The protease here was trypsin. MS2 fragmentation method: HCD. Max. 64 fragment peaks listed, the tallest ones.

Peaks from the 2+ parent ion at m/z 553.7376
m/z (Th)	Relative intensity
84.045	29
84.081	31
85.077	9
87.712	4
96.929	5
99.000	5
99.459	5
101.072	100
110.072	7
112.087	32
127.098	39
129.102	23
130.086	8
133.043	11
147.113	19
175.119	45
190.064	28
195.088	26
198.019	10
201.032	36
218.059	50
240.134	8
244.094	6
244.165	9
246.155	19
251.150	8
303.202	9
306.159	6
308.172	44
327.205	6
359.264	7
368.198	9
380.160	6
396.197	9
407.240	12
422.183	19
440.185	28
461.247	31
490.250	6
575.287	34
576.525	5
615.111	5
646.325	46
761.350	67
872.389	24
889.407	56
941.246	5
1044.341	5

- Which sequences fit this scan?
  GC(cam)QDANSQAR (near certain, 99%)

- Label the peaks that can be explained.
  {"84.045": "imm Q-NH3", "101.072": "imm Q", "112.087": "imm R-NH3", "133.043": "imm C(cam)", "175.119": "y1", "190.064": "a2", "218.059": "b2", "246.155": "y2", "461.247": "y4", "575.287": "y5", "646.325": "y6", "761.350": "y7", "872.389": "y8-NH3", "889.407": "y8"}

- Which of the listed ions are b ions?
  b2.